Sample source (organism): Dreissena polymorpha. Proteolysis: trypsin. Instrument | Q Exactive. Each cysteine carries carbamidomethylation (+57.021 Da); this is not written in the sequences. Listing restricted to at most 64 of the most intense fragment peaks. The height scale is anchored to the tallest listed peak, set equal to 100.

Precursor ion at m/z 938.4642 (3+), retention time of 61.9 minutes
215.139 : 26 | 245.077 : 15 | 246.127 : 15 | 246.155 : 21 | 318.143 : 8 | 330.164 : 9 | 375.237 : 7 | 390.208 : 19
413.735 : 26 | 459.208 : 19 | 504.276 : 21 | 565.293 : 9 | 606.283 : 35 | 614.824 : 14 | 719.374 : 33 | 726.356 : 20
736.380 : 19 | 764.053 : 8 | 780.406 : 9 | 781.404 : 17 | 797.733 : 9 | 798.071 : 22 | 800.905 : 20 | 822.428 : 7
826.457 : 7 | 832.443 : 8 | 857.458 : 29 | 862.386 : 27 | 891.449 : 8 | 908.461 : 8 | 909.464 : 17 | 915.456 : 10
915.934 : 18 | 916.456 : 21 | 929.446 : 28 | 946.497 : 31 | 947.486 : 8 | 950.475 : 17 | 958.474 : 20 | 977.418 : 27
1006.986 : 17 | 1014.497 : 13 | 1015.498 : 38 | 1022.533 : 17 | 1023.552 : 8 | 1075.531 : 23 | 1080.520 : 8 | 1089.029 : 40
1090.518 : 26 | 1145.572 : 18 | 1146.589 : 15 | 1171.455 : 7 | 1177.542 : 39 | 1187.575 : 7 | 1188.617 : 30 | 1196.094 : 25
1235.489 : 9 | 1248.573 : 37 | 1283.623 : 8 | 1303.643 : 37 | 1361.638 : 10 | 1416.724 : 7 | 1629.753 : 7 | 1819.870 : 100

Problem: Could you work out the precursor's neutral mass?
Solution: 2812.371 Da; that is (m/z − 1.00728) times 3.

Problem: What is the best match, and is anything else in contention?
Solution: VAM[Oxidation]KHPAAVTTCNLDLENLITDTNR
Confidence: 90%

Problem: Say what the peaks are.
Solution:
ion	m/z
y3	390.208
y5	606.283
y6	719.374
y7	832.443
y8	946.497
y9	1075.531
y10	1188.617
y11	1303.643
y12	1416.724
b3	318.143
b8	822.428
b10	1022.533
b12	1283.623
b5-H2O	565.293
internal ITD	330.164

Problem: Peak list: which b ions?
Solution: b3, b8, b10 and b12.

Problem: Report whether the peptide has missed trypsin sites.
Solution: Yes; the enzyme missed 1, after K4.

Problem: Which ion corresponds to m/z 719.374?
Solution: The ion y6 accounts for m/z 719.374: the last 6 residues (ITDTNR), charge 1+.

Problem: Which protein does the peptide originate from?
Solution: Coatomer subunit gamma (DPMN_129937, A0A9D4JYQ5), residues 262 to 286.